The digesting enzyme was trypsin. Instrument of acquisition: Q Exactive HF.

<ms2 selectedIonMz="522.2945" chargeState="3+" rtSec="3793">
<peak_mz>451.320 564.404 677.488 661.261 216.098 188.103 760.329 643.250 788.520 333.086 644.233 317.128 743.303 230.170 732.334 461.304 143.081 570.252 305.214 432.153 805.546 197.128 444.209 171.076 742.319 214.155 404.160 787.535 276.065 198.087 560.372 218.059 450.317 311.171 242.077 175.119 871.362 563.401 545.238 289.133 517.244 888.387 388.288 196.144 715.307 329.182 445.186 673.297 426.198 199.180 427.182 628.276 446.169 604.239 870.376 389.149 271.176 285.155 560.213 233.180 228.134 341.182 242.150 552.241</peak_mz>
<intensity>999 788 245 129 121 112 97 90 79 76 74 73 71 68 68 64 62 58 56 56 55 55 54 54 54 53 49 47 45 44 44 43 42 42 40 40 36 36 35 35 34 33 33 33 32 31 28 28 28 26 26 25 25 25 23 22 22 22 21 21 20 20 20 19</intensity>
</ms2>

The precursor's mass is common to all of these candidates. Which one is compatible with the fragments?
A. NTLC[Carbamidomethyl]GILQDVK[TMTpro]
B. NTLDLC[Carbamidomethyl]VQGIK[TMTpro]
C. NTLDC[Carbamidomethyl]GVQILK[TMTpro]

C
The matched b and y ions number 3 for A, 5 for B and 11 for C.

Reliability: confident
Marked peaks: 451.320 is y1 | 564.404 is y2 | 677.488 is y3 | 661.261 is b6 | 216.098 is b2 | 188.103 is a2 | 760.329 is b7 | 643.250 is b6-18 | 788.520 is y4-17 | 333.086 is internal-DC[Carbamidomethyl]G | 644.233 is b6-17 | 317.128 is internal-C[Carbamidomethyl]GV | 743.303 is b7-17 | 732.334 is a7 | 305.214 is cleaved tag | 432.153 is internal-DC[Carbamidomethyl]GV | 805.546 is y4 | 444.209 is b4 | 742.319 is b7-18 | 214.155 is internal-QI-28 | 787.535 is y4-18 | 276.065 is internal-DC[Carbamidomethyl] | 198.087 is b2-18 | 218.059 is internal-C[Carbamidomethyl]G | 311.171 is b3-18 | 871.362 is b8-17 | 888.387 is b8 | 329.182 is b3 | 445.186 is internal-C[Carbamidomethyl]GVQ | 426.198 is b4-18 | 427.182 is b4-17 | 446.169 is internal-LDC[Carbamidomethyl]G | 604.239 is b5 | 870.376 is b8-18 | 389.149 is internal-LDC[Carbamidomethyl] | 285.155 is internal-GVQ | 228.134 is internal-VQ | 242.150 is internal-QI